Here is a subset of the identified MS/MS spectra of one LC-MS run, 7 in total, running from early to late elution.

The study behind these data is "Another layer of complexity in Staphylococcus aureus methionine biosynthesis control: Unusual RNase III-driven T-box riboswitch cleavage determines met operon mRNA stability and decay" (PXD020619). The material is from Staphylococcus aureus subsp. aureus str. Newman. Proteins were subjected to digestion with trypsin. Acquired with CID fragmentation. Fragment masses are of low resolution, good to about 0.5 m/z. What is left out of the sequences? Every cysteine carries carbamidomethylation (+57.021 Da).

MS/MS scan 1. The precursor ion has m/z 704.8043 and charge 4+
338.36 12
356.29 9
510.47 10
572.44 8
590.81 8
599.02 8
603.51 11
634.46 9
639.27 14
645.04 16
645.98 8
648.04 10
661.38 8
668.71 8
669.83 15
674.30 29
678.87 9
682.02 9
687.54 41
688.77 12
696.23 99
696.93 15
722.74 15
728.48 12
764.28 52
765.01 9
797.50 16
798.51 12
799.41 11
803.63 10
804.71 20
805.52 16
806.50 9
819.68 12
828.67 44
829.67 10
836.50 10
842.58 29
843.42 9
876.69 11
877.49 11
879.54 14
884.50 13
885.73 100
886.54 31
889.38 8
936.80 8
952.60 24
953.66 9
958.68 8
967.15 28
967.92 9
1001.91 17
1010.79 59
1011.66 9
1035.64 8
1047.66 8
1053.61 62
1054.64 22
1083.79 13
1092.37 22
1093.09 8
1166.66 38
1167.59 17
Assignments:
b9-H2O++ 572.44
y14+++ 590.81
b5+ 634.46
y5+ 661.38
y12++ 764.28
b6+ 797.50
y13++ 828.67
y20+++ 842.58
b7+ 884.50
y14++ 885.73
y15++ 967.15
y16++ 1010.79
b8+ 1047.66
Call: YKNPMYSYNEDGTEHYYEFHTK - good, 90%
Modifications: none | Chemical formula: C128H170N30O41S | Precursor mass error: +0.7 ppm | Residues the ladder does not order: Y1-K2, N3-M5, D11-Y17, E18-K22

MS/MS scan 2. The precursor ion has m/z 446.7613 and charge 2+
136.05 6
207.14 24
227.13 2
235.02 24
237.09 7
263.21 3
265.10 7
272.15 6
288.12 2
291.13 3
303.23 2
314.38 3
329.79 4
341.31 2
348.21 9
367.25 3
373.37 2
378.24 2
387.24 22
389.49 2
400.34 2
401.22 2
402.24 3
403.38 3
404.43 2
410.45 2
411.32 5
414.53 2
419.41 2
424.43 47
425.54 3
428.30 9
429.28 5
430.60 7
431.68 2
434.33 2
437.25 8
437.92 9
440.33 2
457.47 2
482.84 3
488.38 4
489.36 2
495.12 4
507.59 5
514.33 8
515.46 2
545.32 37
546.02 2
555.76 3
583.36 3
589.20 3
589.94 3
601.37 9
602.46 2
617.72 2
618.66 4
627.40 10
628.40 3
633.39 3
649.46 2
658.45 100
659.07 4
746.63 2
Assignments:
Imm-Y 136.05
a2+ 207.14
b2+ 235.02
b3+ 348.21
y3+ 373.37
b4-H2O+ 387.24
precursor-H2O++ 437.92
y4+ 488.38
y4+ iso1 489.36
y5+ 545.32
b6+ 633.39
y6+ 658.45
Call: AYIGDILK - firm, 99%
Modifications: none | Chemical formula: C42H69N9O12 | Precursor mass error: +1.7 ppm | Residues the ladder does not order: A1-Y2, L7-K8

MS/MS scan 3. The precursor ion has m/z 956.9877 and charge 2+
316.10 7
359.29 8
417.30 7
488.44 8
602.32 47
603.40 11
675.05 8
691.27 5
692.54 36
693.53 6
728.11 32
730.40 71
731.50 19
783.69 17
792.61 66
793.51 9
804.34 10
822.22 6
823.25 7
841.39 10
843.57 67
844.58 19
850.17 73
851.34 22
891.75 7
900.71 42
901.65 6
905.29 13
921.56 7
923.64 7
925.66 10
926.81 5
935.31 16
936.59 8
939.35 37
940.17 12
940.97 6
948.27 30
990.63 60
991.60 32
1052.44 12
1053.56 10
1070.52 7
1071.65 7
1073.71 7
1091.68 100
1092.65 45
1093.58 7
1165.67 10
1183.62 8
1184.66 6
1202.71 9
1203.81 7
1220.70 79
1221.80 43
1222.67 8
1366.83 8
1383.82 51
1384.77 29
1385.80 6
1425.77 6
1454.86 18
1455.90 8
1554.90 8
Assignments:
y3+ 359.29
y4+ 488.44
y5+ 602.32
y5+ iso1 603.40
y11++ 692.54
y12++ 728.11
y6+ 730.40
y6+ iso1 731.50
y13-H2O++ 783.69
y13++ 792.61
b7-H2O+ 804.34
y7+ 843.57
y7+ iso1 844.58
y14++ 850.17
y15++ 900.71
b8+ 923.64
precursor-H2O++ 948.27
y8+ 990.63
y8+ iso1 991.60
b9-H2O+ 1052.44
b9-H2O+ iso1 1053.56
b9+ 1070.52
y9-H2O+ 1073.71
y9+ 1091.68
y9+ iso1 1092.65
b10-H2O+ 1165.67
b10+ 1183.62
b10+ iso1 1184.66
y10-H2O+ 1202.71
y10-H2O+ iso1 1203.81
y10+ 1220.70
y10+ iso1 1221.80
y11-NH3+ 1366.83
y11+ 1383.82
y11+ iso1 1384.77
b12+ 1425.77
y12+ 1454.86
y12+ iso1 1455.90
b13+ 1554.90
Call: ITDEAYETFLKNEIAR - firm, 99%
Modifications: none | Chemical formula: C85H133N21O29 | Precursor mass error: +1.6 ppm | Residues the ladder does not order: I14-R16

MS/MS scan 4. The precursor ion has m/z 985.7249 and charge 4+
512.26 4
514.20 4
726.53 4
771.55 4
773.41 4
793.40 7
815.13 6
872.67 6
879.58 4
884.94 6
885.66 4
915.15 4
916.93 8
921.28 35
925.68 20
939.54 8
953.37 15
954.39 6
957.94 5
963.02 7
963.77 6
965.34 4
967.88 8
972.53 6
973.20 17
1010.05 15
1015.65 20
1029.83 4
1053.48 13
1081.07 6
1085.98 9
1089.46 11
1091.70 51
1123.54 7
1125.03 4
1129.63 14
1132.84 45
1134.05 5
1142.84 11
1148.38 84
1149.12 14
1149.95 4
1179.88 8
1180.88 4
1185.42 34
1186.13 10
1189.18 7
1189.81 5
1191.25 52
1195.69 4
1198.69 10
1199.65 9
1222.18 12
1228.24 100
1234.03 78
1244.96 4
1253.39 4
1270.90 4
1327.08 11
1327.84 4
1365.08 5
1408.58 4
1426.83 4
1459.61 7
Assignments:
y24+++ 973.20
y25+++ 1015.65
y26+++ 1053.48
y18++ 1089.46
y27+++ 1091.70
y28+++ 1129.63
y19++ 1132.84
y29+++ 1148.38
y20++ 1189.18
y30+++ 1191.25
y31+++ 1234.03
y22++ 1327.08
Call: IQQQGLDLQTYFQISGQDETQLREQMKDDAEQR - good, 90%
Modifications: none | Chemical formula: C165H263N49O61S | Precursor mass error: +0.0 ppm | Residues the ladder does not order: I1-Q2, T10-Y11, F12-Q13, G16-R33

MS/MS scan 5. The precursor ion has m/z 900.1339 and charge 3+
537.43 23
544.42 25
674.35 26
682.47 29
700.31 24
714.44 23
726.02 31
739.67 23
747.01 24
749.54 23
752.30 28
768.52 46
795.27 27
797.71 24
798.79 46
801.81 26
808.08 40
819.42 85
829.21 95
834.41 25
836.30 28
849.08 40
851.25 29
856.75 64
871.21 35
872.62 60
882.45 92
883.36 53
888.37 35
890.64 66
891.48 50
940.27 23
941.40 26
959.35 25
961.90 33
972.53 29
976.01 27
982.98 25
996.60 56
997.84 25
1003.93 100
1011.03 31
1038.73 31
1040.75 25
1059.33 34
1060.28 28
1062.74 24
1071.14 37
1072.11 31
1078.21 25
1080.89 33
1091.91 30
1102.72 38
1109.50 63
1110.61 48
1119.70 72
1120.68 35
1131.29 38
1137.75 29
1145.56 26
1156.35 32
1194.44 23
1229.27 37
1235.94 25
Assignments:
b7+ 768.52
y7+ 819.42
y8+ 890.64
b9+ 996.60
y10+ 1102.72
y20++ 1137.75
y21++ 1194.44
Call: VDPIDDIEVINMELVLADLESVEK - good, 90%
Modifications: none | Chemical formula: C118H196N26O43S | Precursor mass error: +4.8 ppm | Residues the ladder does not order: V1-P3, D5-I7, E8-V9, I10-L14, V15-L16, D18-K24

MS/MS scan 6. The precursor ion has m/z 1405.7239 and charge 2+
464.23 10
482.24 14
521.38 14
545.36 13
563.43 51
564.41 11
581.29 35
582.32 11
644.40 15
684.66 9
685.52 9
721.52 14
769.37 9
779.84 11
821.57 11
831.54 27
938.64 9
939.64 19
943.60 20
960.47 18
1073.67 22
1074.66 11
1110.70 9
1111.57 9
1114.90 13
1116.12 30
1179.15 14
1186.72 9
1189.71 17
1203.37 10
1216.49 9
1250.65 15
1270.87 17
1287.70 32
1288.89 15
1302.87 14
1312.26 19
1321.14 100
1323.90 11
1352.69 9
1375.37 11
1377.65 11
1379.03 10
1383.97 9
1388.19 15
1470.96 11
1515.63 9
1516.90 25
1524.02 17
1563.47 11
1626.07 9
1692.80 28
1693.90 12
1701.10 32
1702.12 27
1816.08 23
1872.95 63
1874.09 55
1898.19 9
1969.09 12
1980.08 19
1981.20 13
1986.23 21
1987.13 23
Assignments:
b5-H2O+ 464.23
b5+ 482.24
y4+ 521.38
b6-H2O+ 563.43
b6-H2O+ iso1 564.41
b6+ 581.29
b6+ iso1 582.32
y5+ 684.66
y6+ 831.54
b9+ 938.64
y7-NH3+ 943.60
y7+ 960.47
y8+ 1073.67
y8+ iso1 1074.66
b11+ 1110.70
y9+ 1186.72
y10+ 1287.70
y10+ iso1 1288.89
y23++ 1321.14
b15+ 1524.02
y14+ 1701.10
y14+ iso1 1702.12
y15+ 1816.08
y16+ 1872.95
y16+ iso1 1874.09
y17-NH3+ 1969.09
b19+ 1980.08
b19+ iso1 1981.20
y17+ 1986.23
y17+ iso1 1987.13
Call: AVHSSVPFIGDNAIDTLLEFYNLFK - firm, 99%
Modifications: none | Chemical formula: C132H196N30O38 | Precursor mass error: +0.2 ppm | Residues the ladder does not order: A1-V2, H3-S5, P7-F8, N12-D15, N22-K25

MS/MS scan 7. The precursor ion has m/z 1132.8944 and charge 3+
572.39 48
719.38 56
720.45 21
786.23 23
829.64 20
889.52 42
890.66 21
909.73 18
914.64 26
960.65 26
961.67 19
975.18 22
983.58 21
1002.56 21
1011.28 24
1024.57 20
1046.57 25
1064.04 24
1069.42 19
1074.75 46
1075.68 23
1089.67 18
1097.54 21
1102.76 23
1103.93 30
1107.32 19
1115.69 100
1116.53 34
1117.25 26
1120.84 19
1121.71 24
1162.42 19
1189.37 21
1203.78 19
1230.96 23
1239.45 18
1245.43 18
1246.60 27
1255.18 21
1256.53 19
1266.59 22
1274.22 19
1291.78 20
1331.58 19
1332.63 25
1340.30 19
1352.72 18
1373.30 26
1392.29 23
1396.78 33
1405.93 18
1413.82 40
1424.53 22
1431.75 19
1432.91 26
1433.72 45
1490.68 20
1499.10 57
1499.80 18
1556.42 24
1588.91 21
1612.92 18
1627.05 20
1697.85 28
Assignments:
y5+ 572.39
y6+ 719.38
y6+ iso1 720.45
y8+ 889.52
y8+ iso1 890.66
y9+ 960.65
y9+ iso1 961.67
b9+ 1002.56
y10+ 1074.75
y10+ iso1 1075.68
b20++ or y20++ 1097.54
b21++ 1162.42
y11+ 1203.78
b24-H2O++ 1274.22
b13+ 1431.75
y13+ or b27-H2O++ 1432.91
Call: FHTDVMGDVTTNIGVITYDNENAGLFGINLR - good, 90%
Modifications: none | Chemical formula: C149H230N40O49S | Precursor mass error: +4.6 ppm | Residues the ladder does not order: F1-V9, T10-I13, G14-N20, G24-L25, G27-R31